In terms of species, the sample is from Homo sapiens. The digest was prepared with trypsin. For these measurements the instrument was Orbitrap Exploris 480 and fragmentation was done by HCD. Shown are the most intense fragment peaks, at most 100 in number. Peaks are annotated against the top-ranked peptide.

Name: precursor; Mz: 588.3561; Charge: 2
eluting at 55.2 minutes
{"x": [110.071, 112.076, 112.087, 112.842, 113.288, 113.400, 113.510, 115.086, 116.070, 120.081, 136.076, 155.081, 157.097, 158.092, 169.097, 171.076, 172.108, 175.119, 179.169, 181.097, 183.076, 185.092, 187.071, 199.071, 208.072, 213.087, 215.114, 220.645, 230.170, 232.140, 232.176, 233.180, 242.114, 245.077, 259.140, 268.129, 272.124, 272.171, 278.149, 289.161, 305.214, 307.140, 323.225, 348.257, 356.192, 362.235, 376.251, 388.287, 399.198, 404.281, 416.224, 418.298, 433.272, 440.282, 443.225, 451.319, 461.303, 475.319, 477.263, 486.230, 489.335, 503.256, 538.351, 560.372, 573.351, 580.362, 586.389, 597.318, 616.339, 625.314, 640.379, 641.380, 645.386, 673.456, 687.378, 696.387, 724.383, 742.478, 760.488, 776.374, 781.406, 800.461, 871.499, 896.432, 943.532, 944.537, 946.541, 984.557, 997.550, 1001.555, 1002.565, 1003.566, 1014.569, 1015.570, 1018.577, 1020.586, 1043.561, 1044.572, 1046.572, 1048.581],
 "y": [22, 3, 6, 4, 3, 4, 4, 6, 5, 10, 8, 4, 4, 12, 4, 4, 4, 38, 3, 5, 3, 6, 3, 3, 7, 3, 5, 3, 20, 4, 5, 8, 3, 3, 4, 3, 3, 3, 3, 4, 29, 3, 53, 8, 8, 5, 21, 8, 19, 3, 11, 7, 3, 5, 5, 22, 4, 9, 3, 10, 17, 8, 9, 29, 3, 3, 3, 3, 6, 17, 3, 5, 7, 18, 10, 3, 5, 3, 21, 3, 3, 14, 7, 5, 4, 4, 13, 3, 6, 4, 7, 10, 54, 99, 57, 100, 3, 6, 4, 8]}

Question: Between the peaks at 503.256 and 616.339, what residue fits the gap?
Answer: Taking the difference yields 113.083, in agreement with leucine or isoleucine (L/I), residue mass 113.084.

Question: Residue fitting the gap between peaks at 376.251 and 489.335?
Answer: Between the peaks lies a gap of 113.084, matching leucine or isoleucine (L/I), for which the residue mass is 113.084.

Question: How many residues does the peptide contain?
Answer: 9 residues long.

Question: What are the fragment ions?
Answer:
175.119  y1
305.214  intact tag
560.372  b3
760.488  b5
376.251  b1
399.198  y4-NH3
673.456  b4
489.335  b2
800.461  y8
158.092  y1-NH3
416.224  y4
687.378  y7
486.230  y5-NH3
348.257  a1
503.256  y5
112.087  imm(R-NH3)
616.339  y6
215.114  y2-NH3
232.140  y2
742.478  b5-H2O
272.124  internal-SPS
242.114  internal-PSG

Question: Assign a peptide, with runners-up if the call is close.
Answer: (+304.21)-ALAISPSGR
Match probability: 99%

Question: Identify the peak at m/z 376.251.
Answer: What appears at m/z 376.251 is b1, namely the first residue (A), charge 1+.

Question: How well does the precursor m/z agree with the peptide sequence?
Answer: Theoretical m/z = 588.3570, thus error = -1.5 ppm.